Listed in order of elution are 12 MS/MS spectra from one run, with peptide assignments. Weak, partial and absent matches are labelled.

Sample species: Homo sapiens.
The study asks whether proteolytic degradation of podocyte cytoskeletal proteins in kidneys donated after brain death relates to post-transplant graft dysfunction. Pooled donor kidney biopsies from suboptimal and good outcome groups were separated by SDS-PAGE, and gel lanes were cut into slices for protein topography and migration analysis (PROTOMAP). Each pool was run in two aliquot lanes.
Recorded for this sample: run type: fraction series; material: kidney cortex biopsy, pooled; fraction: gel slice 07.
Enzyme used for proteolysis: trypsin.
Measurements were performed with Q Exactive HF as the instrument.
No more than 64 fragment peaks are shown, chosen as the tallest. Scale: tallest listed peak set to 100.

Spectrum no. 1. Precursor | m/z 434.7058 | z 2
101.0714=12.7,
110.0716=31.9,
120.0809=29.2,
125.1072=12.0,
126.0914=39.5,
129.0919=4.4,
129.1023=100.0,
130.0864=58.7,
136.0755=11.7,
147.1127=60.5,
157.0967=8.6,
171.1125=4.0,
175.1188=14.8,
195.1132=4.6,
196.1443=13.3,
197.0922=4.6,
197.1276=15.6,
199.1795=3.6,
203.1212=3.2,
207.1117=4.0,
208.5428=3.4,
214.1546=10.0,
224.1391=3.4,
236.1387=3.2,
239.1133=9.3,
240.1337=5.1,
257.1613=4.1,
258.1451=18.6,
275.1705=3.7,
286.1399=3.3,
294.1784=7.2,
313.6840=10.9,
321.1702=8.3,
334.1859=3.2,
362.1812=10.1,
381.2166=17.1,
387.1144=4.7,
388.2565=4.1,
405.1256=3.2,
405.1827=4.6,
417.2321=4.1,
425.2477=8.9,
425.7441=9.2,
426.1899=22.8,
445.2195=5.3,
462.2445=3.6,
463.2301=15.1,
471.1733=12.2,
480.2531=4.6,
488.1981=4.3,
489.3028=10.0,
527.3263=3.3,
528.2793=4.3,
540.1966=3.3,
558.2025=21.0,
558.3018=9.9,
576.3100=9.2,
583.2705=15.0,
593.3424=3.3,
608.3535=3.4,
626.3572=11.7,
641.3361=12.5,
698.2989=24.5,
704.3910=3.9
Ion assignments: y(1) (147.1127), y(2) (294.1784), y(3) (381.2166), y(5) (583.2705), y(6) (698.2989), b(1) (171.1125), b(2) (286.1399), b(4) (488.1981), y(1)-H2O (129.1023), y(1)-NH3 (130.0864), b(4)-NH3 (471.1733), b(5)-NH3 (558.2025), a(2) (258.1451), parent-NH3²⁺ (426.1899), int DSDS (405.1256), F immonium (120.0809)
Shortlist:
  [+42.0106]-KDSDSFK (confidence 0.90)
Protein: Integrin beta-1 (ITGB1, P05556)
Taxon: Homo sapiens
Precursor neutral mass: 867.397 Da

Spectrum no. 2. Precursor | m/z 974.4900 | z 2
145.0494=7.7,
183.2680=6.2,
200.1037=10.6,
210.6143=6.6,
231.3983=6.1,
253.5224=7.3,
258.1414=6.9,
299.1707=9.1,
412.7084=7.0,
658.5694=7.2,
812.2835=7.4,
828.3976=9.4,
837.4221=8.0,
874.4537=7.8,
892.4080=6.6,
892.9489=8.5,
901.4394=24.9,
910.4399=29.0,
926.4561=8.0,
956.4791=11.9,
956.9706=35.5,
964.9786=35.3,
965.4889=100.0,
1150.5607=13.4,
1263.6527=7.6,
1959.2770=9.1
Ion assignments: y(10) (1263.6527), y(15)²⁺ (910.4399), b(2) (200.1037), b(3) (299.1707), b(8) (926.4561), b(10) (1150.5607), b(15)²⁺ (901.4394), y(2)-NH3 (258.1414), b(14)-H2O²⁺ (828.3976), parent-H2O²⁺ (965.4889)
Shortlist:
  QAVEQ[+0.9840]QIQSHRETHQK (confidence 0.35)
  QAVEQQ[+0.9840]IQSHRETHQK (confidence 0.35)
  QAVEQQIQSHRETHQK selected as M+1 (confidence 0.15)
Protein: Kinesin-1 heavy chain (KIF5B, P33176)
Taxon: Homo sapiens
Precursor neutral mass: 1946.965 Da

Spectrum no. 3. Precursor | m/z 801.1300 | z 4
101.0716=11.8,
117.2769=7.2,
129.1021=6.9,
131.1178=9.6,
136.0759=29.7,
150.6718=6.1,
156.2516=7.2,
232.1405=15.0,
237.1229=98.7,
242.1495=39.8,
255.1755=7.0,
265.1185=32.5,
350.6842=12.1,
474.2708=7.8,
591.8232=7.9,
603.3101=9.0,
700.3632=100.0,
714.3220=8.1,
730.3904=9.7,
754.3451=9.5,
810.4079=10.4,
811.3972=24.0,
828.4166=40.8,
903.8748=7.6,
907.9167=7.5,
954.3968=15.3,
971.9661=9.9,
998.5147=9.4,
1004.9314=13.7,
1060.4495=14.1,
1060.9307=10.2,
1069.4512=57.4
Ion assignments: y(2) (232.1405), y(4) (474.2708), y(5) (603.3101), y(6) (700.3632), y(6)²⁺ (350.6842), y(7) (828.4166), y(9) (998.5147), b(2) (242.1495), b(17)²⁺ (907.9167), b(21)³⁺ (754.3451), y(7)-H2O (810.4079), y(7)-NH3 (811.3972), Q immonium (101.0716), Y immonium (136.0759)
Shortlist:
  IQLGKDN[+0.9840]QHQGSYSEGAQM[+15.9949]NGIQPEEIGR (confidence 0.25)
  IQLGKDNQHQGSYSEGAQM[+15.9949]N[+0.9840]GIQPEEIGR (confidence 0.25)
  IQLGKDNQHQGSYSEGAQM[+15.9949]NGIQPEEIGR selected as M+1 (confidence 0.15)
  IQLGKDNQHQ[+0.9840]GSYSEGAQM[+15.9949]NGIQPEEIGR (confidence 0.05)
Precursor neutral mass: 3200.491 Da

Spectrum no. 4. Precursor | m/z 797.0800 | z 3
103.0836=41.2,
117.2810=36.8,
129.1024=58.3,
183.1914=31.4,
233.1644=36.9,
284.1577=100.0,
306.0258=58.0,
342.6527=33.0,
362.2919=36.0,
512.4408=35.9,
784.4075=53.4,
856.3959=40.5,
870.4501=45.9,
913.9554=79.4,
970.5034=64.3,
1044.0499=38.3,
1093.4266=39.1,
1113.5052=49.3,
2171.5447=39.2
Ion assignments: y(7) (784.4075), y(10) (1113.5052), y(16)²⁺ (870.4501), y(17)²⁺ (913.9554), y(18)²⁺ (970.5034), y(19)²⁺ (1044.0499), b(3)-H2O (284.1577)
Shortlist:
  STIFISPSSVKKEEAPQSEAPR selected as M+1 (confidence 0.90)
Protein: Protein ITPRID2 (ITPRID2, P28290)
Taxon: Homo sapiens
Precursor neutral mass: 2388.218 Da (M+1 peak)

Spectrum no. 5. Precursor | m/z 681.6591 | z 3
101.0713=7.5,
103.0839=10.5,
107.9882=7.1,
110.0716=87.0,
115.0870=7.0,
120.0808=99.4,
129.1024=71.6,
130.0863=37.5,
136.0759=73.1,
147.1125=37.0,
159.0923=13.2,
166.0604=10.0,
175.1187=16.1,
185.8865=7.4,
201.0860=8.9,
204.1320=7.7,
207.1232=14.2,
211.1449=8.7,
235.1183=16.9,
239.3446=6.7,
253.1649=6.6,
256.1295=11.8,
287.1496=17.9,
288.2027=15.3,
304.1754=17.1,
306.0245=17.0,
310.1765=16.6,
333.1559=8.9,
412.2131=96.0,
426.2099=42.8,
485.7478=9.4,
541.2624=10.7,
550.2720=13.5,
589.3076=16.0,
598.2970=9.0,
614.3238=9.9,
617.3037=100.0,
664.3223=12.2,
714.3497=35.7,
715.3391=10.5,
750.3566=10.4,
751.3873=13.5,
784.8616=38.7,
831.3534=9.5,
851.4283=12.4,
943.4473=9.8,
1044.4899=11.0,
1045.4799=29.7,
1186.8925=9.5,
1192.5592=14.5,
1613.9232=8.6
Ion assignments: y(1) (147.1125), y(2) (310.1765), y(7) (831.3534), y(9) (1045.4799), y(10) (1192.5592), b(2) (304.1754), b(5) (617.3037), b(6) (714.3497), b(7) (851.4283), b(7)²⁺ (426.2099), b(9)²⁺ (550.2720), b(11)²⁺ (664.3223), b(13)²⁺ (750.3566), y(1)-H2O (129.1024), y(1)-NH3 (130.0863), b(2)-NH3 (287.1496), b(9)-H2O²⁺ (541.2624), b(10)-NH3²⁺ (598.2970), b(14)-H2O²⁺ (784.8616), a(5) (589.3076), int PH-CO (207.1232), int PH (235.1183), H immonium (110.0716), F immonium (120.0808), Y immonium (136.0759)
Shortlist:
  FRPSEPHFTLDGN[+0.9840]SFYK (confidence 0.85)
Protein: Dipeptidyl peptidase 4 (DPP4, P27487)
Taxon: Homo sapiens
Precursor neutral mass: 2041.955 Da

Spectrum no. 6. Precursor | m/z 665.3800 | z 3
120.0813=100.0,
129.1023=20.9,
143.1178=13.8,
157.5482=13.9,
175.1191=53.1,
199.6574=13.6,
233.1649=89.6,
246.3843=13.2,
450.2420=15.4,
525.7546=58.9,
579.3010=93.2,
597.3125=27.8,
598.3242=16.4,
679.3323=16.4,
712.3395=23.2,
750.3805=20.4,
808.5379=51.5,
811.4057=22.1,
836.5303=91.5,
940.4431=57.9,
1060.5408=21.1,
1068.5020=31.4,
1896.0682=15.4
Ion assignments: y(1) (175.1191), y(5) (679.3323), y(6) (750.3805), y(9) (1060.5408), y(10)²⁺ (579.3010), b(8) (836.5303), a(8) (808.5379), F immonium (120.0813)
Shortlist:
  TAVLRVPVPPNVAFELDR selected as M+1 (confidence 0.90)
Protein: Rho guanine nucleotide exchange factor 1 (ARHGEF1, Q92888)
Taxon: Homo sapiens
Precursor neutral mass: 1993.118 Da (M+1 peak)

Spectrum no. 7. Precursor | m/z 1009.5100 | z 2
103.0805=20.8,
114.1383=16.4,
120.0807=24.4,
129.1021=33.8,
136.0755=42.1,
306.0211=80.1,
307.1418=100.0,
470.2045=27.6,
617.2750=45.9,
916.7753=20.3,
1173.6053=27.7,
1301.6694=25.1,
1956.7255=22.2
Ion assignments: y(2) (307.1418), y(3) (470.2045), y(4) (617.2750), b(10) (1173.6053), b(11) (1301.6694), y(1)-H2O (129.1021), F immonium (120.0807), Y immonium (136.0755)
Shortlist:
  AYVNRLDLLDQVFYC[+57.0215]K selected as M+1 (confidence 0.85)
Protein: FYVE, RhoGEF and PH domain-containing protein 4 (FGD4, Q96M96)
Taxon: Homo sapiens
Precursor neutral mass: 2017.005 Da (M+1 peak)

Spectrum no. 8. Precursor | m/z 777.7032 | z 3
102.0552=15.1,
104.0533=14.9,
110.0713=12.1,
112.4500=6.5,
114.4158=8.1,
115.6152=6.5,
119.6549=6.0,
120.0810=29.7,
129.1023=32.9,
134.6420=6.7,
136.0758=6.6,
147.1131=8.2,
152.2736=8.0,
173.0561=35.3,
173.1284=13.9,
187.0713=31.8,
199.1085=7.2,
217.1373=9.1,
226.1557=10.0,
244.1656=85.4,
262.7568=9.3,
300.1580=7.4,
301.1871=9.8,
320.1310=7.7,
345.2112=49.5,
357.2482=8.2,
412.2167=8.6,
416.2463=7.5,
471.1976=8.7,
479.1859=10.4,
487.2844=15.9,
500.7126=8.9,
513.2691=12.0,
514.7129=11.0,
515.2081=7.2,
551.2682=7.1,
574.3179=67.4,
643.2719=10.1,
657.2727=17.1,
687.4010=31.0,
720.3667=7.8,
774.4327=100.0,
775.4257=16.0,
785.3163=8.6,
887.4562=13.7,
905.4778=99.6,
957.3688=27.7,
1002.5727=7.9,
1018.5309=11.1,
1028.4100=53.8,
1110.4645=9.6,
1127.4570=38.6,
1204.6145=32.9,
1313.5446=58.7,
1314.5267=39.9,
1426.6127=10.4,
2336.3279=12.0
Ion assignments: y(1) (147.1131), y(2) (244.1656), y(3) (345.2112), y(4) (416.2463), y(5) (487.2844), y(6) (574.3179), y(7) (687.4010), y(8) (774.4327), y(9) (905.4778), y(12) (1204.6145), b(2) (173.0561), b(9) (957.3688), b(9)²⁺ (479.1859), b(10) (1028.4100), b(10)²⁺ (514.7129), b(11) (1127.4570), b(13) (1313.5446), b(13)²⁺ (657.2727), b(14) (1426.6127), y(1)-H2O (129.1023), y(2)-H2O (226.1557), y(9)-H2O (887.4562), b(11)-NH3 (1110.4645), int EG (187.0713), int TP (199.1085), int EGFH (471.1976), E immonium (102.0552), M immonium (104.0533), H immonium (110.0713), F immonium (120.0810)
Shortlist:
  N[+0.9840]GANEGFHEAVGEIMSLSAATPK (confidence 0.95)
Protein: Angiotensin-converting enzyme 2 (ACE2, Q9BYF1)
Taxon: Homo sapiens
Precursor neutral mass: 2330.088 Da

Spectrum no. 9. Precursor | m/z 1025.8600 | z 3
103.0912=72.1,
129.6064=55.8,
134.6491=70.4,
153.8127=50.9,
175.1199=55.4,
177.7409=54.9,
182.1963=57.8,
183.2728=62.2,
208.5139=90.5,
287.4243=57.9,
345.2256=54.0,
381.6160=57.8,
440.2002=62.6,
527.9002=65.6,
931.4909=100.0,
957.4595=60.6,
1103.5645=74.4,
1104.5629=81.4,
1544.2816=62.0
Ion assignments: y(1) (175.1199), y(3) (345.2256), y(9) (931.4909), y(11) (1103.5645), b(8) (957.4595), y(11) isotope (1104.5629)
Shortlist:
  SLDVRQEELGAVVDKEMAATSAAIEDAVR selected as M+2 (confidence 0.60)
Precursor neutral mass: 3074.558 Da (M+2 peak)

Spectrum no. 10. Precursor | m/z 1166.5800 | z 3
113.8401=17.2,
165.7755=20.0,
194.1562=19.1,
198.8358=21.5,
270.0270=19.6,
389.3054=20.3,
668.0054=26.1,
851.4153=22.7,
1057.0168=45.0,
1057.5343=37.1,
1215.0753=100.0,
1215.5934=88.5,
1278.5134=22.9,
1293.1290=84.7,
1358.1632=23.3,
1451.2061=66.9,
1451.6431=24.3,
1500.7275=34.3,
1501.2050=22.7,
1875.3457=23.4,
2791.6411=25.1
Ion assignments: y(20)²⁺ (1057.5343), y(24)²⁺ (1215.5934), y(27)²⁺ (1358.1632), y(28)²⁺ (1451.2061), y(29)²⁺ (1500.7275)
Shortlist:
  GIVEVVWEGVGGSDAEAMGEIGRVPEVVQ[+0.9840]TSSPR (confidence 0.45)
Precursor neutral mass: 3496.718 Da

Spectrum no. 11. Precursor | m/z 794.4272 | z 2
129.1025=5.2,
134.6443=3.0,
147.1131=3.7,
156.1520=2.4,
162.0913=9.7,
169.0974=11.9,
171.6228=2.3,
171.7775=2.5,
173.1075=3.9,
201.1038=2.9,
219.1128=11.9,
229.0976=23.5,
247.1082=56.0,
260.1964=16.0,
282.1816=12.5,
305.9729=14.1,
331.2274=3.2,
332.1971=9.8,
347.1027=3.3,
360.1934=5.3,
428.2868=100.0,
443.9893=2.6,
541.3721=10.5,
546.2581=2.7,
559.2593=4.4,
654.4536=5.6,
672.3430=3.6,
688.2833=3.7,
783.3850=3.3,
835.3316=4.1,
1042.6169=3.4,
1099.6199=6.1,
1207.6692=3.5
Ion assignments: y(1) (147.1131), y(2) (260.1964), y(4) (428.2868), y(5) (541.3721), y(6) (654.4536), y(10) (1099.6199), b(2) (247.1082), b(3) (360.1934), b(5) (546.2581), b(7) (835.3316), y(1)-H2O (129.1025), b(2)-H2O (229.0976), b(6)-H2O (688.2833), a(1) (162.0913), a(2) (219.1128), a(3) (332.1971), int PA (169.0974), int IPA (282.1816), int EGC[+57.0215] (347.1027)
Shortlist:
  [+42.0106]-FGLEGC[+57.0215]EVLIPALK (confidence 0.90)
Protein: 2-oxoglutarate dehydrogenase complex component E1 (OGDH, Q02218)
Taxon: Homo sapiens
Precursor neutral mass: 1586.840 Da

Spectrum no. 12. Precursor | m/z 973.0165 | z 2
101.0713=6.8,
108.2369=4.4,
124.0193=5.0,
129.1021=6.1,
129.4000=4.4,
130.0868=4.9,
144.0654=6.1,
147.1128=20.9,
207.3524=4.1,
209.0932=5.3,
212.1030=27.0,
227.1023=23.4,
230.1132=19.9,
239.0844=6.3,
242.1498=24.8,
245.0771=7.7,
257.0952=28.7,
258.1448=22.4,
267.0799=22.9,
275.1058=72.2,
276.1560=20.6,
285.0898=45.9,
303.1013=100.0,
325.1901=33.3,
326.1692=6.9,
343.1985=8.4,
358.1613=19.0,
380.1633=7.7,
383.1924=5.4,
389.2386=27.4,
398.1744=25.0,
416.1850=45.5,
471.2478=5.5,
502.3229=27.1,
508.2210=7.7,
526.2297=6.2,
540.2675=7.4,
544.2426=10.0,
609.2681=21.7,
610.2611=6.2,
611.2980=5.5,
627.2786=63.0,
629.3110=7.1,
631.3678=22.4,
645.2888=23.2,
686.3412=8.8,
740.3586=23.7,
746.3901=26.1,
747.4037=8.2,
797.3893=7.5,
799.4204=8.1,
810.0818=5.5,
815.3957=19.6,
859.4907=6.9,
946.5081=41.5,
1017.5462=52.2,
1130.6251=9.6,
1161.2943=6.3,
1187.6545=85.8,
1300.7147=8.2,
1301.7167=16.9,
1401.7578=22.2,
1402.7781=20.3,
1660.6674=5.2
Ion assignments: y(1) (147.1128), y(2) (276.1560), y(3) (389.2386), y(4) (502.3229), y(5) (631.3678), y(6) (746.3901), y(8) (946.5081), y(9) (1017.5462), y(10) (1130.6251), y(11) (1187.6545), y(12) (1300.7147), b(2) (303.1013), b(3) (416.1850), b(4) (544.2426), b(5) (645.2888), b(7) (815.3957), y(1)-H2O (129.1021), y(1)-NH3 (130.0868), y(2)-H2O (258.1448), b(2)-H2O (285.0898), b(3)-H2O (398.1744), b(4)-H2O (526.2297), b(5)-H2O (627.2786), b(6)-H2O (740.3586), b(7)-H2O (797.3893), a(1) (144.0654), a(2) (275.1058), int QT-H2O (212.1030), int QT (230.1132), int LQ (242.1498), int DE (245.0771), int LQT (343.1985), int IDE (358.1613), int IDEL (471.2478), Q immonium (101.0713)
Shortlist:
  [+42.0106]-EMLQTLGLASIDELIEK (confidence 0.85)
Protein: Glycine dehydrogenase (decarboxylating), mitochondrial (GLDC, P23378)
Taxon: Homo sapiens
Precursor neutral mass: 1944.018 Da